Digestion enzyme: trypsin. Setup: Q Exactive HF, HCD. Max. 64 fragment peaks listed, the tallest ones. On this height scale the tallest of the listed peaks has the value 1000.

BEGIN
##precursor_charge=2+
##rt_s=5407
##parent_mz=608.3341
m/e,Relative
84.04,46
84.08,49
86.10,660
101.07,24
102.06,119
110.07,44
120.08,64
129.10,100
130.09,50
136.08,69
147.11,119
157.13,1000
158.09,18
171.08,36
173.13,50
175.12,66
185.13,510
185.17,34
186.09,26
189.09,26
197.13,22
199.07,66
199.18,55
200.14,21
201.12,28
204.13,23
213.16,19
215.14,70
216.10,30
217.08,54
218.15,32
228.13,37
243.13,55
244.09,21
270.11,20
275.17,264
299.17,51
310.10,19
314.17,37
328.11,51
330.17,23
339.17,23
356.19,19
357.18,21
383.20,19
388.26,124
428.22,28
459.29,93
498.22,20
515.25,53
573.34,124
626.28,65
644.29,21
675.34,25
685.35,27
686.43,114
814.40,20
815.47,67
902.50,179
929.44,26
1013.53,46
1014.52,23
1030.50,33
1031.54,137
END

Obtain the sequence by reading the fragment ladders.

The precursor has m/z 608.3341 and charge 2+, which gives a neutral mass of 1214.654 Da.

The y-ion series, read from the C-terminus, with a start of 19.018 (water plus a proton):
y1 147.11: +128.09 = K
y2 218.15: +71.04 = A
y3 275.17: +57.02 = G
y4 388.26: +113.09 = L/I
y5 459.29: +71.03 = A
y6 573.34: +114.05 = N
y8 815.47: +242.13 = a gap that may be E + L/I, or K + N (this step gives no order)
y9 902.50: +87.03 = S
y10 1031.54: +129.04 = E
MH+ minus the last y ion: 184.12 = a gap that may be A + L/I (this step gives no order)

b ladder, starting at 1.007 for a proton, read from the N-terminus:
b2 185.13: +184.12 = a gap that may be A + L/I (this step gives no order)
b3 314.17: +129.04 = E

From these steps alone: (184.12 Da)ES(242.13 Da)NALGAK. L stands for leucine or isoleucine, which have the same mass.

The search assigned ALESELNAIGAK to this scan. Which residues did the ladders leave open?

184.12 = AL (calculated 184.121)
242.13 = EL (calculated 242.127)
Calculated mass 1214.651 Da; observed 1214.654 Da.

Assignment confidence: almost certain, 99%
Fragment matches:
* 147.11 = y1 +K
* 218.15 = y2 +A
* 275.17 = y3 +G
* 388.26 = y4 +I
* 459.29 = y5 +A
* 573.34 = y6 +N
* 815.47 = y8 +EL
* 902.50 = y9 +S
* 1031.54 = y10 +E
* 185.13 = b2 +AL
* 314.17 = b3 +E
* 129.10 = y1-H2O
* 130.09 = y1-NH3
* 200.14 = y2-H2O
* 201.12 = y2-NH3
* 1013.53 = y10-H2O
* 1014.52 = y10-NH3
* 383.20 = b4-H2O
* 157.13 = a2
* 158.09 = internal NA-CO
* 186.09 = internal NA
* 189.09 = internal ES-CO
* 199.07 = internal ES-H2O
* 215.14 = internal LE-CO
* 217.08 = internal ES
* 228.13 = internal LN
* 243.13 = internal LE
* 299.17 = internal LNA
* 330.17 = internal LES
* 339.17 = internal ELN-H2O
* 356.19 = internal NAIG
* 357.18 = internal ELN
* 428.22 = internal ELNA
* 84.04 = Imm-E-H2O
* 84.08 = Imm-K-NH3
* 86.10 = Imm-L/I
* 102.06 = Imm-E